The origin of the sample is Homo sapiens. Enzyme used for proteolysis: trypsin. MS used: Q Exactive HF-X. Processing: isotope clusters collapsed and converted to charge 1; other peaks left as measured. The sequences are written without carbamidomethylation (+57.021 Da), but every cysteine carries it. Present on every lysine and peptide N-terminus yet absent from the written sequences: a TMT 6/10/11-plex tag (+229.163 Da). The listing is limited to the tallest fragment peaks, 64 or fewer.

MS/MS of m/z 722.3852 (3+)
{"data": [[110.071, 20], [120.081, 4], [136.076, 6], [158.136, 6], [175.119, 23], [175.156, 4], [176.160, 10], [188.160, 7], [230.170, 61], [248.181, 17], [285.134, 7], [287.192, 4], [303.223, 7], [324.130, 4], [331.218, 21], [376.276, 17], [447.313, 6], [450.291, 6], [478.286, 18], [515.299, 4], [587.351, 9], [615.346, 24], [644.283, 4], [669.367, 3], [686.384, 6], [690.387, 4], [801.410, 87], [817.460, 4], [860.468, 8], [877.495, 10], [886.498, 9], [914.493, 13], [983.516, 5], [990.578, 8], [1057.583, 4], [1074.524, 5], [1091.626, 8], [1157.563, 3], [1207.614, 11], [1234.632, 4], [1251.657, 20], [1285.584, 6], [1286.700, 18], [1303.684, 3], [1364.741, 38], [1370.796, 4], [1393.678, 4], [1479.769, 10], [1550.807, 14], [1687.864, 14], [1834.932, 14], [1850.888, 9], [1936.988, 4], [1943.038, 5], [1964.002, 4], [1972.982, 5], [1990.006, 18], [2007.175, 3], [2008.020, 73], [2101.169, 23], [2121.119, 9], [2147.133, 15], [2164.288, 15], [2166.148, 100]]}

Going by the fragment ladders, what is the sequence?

The precursor is at m/z 722.3852, its charge is 3+, and its neutral mass is 2164.134 Da.

The y series is read from the C-terminus and starts from water plus a proton (19.018):
y1 175.119: +156.101 = R
y ion 877.495: +702.376 = a gap, not read here
y ion 990.578: +113.083 = L/I
y ion 1091.626: +101.048 = T
y ion 1251.657: +160.031 = C(+57.02)
y ion 1364.741: +113.084 = L/I
y ion 1479.769: +115.028 = D
y ion 1550.807: +71.038 = A
y ion 1687.864: +137.057 = H
y ion 1834.932: +147.068 = F
Spacing between the final y ion and MH+: 330.21 = T with the terminal +229.16

b series, reading in from the N-terminus, initial value a proton (1.007):
b1 331.218: +330.211 = T with the terminal +229.16
b2 478.286: +147.068 = F
b3 615.346: +137.060 = H
b4 686.384: +71.038 = A
b5 801.410: +115.026 = D
b6 914.493: +113.083 = L/I
b7 1074.524: +160.031 = C(+57.02)

That gives TFHADLCTL<702.376>R; these steps do not settle the rest. Each L may be isoleucine.

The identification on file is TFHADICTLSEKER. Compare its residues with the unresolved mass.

The gap of 702.376 is SEK[+229.1629]E, calculated 702.375.
Total: 2164.135 Da calculated, 2164.134 Da from the precursor.

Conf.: 99%
Labelled peaks: 110.071 immonium H, 120.081 immonium F, 175.119 y1, 230.170 whole tag, 285.134 internal FH, 303.223 a1, 324.130 internal HAD, 331.218 b1, 450.291 a2, 478.286 b2, 587.351 a3, 615.346 b3, 686.384 b4, 801.410 b5, 860.468 y5-17, 877.495 y5, 886.498 a6, 914.493 b6, 990.578 y6, 1074.524 b7, 1091.626 y7, 1157.563 b8-18, 1234.632 y8-17, 1251.657 y8, 1364.741 y9, 1479.769 y10, 1550.807 y11, 1687.864 y12, 1834.932 y13